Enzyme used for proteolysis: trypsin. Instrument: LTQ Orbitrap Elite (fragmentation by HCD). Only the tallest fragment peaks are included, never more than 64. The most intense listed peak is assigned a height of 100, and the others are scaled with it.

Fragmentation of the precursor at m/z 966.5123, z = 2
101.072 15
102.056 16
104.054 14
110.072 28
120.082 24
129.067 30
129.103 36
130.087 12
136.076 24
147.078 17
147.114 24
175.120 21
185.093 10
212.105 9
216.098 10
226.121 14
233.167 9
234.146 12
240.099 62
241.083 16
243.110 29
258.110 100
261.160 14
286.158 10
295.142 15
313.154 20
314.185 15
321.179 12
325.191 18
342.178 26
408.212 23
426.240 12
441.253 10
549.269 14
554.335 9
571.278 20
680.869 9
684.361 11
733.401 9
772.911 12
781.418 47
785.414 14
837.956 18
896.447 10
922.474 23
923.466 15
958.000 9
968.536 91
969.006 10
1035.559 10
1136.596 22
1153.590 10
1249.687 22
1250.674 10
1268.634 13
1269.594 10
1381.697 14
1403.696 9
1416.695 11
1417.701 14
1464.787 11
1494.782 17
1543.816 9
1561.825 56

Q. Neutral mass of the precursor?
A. Neutral mass = 2 × (m/z − 1.00728) = 1931.010 Da.

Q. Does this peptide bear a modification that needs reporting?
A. The answer is no.

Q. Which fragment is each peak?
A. 147.114 -> y1 +K, 234.146 -> y2 +S, 321.179 -> y3 +S, 408.212 -> y4 +S, 571.278 -> y5 +Y, 684.361 -> y6 +L, 785.414 -> y7 +T, 922.474 -> y8 +H, 1035.559 -> y9 +L, 1136.596 -> y10 +T, 1249.687 -> y11 +L, 1464.787 -> y13 +SQ, 1561.825 -> y14 +P, 781.418 -> y14^2, 837.956 -> y15^2 +L, 258.110 -> b2 +EQ, 129.103 -> y1-H2O, 130.087 -> y1-NH3, 680.869 -> y12-NH3^2, 1543.816 -> y14-H2O, 772.911 -> y14-NH3^2, 240.099 -> b2-H2O, 241.083 -> b2-NH3, 102.056 -> a1, 958.000 -> p-NH3^2, 185.093 -> PS internal, 216.098 -> SQ internal, 295.142 -> PSQ-H2O internal, 313.154 -> PSQ internal, 426.240 -> QLPS internal, 101.072 -> immonium Q, 110.072 -> immonium H, 136.076 -> immonium Y

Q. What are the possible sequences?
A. EQLPSQLTLHTLYSSSK
ID confidence: high, 99%

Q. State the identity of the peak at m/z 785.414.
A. What appears at m/z 785.414 is y7, namely the last 7 residues (TLYSSSK), charge 1+.

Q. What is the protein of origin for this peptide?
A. Mitofusin (FZO1, Q59P94), residues 710 to 726.